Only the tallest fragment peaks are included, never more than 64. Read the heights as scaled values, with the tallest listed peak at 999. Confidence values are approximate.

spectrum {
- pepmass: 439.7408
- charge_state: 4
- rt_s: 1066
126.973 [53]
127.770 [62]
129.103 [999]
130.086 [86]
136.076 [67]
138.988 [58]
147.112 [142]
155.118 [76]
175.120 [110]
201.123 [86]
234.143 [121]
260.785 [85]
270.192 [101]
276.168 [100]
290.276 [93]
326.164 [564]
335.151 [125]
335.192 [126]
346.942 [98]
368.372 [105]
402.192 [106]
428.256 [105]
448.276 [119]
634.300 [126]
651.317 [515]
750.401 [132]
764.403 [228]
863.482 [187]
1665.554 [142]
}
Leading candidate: IRHEDIVMEGKLTSK [99%]
Modifications: none
Error: -0.5 ppm
Matched intensity: 64%
Precursor neutral mass: 1754.934 Da
Stretches of unproven order: I1-R2, H3-D5, V7-K11
Marked peaks: 129.103 = y1-H2O; 130.086 = y1-NH3; 147.112 = y1; 234.143 = y2; 270.192 = b2; 326.164 = b5²⁺; 335.192 = y3; 448.276 = y4; 634.300 = b5-NH3; 651.317 = b5; 764.403 = b6

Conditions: Sampled organism(s): Salmo salar. Experimental condition: material: skin mucus; time: 7 weeks of feeding. Digested with trypsin. Instrument: Q Exactive (fragmentation by HCD).